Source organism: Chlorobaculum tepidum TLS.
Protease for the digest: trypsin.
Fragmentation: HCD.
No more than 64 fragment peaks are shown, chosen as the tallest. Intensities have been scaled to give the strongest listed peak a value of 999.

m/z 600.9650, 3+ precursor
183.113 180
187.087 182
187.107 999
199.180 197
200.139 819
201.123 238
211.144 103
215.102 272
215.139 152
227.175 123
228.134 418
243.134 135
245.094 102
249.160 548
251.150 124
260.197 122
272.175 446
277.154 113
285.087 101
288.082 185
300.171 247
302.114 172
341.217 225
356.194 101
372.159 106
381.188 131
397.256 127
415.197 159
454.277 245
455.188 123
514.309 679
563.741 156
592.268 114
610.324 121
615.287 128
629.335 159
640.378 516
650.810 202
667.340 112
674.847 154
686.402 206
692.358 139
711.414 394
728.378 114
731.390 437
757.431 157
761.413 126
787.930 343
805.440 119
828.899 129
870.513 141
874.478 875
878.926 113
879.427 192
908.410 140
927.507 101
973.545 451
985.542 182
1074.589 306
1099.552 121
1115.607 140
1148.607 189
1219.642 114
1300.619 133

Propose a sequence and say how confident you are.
{"YLGDDYTVYASVGHIK": "99%"}

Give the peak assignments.
249.16 a2, 260.20 y2, 277.15 b2, 288.08 int(GDD), 381.19 int(SVGH), 397.26 y3, 454.28 y4, 610.32 y11-H2O++, 640.38 y6, 711.41 y7, 874.48 y8, 973.55 y9, 1074.59 y10, 1219.64 y11-H2O
Probable co-eluting peptide: NLILEAYDLKDPNRK/3 at m/z 601.33, with 228.13 b2, 341.22 b3, 514.31 y4, 629.34 y5, 757.43 y6, 870.51 y7, 985.54 y8, 1148.61 y9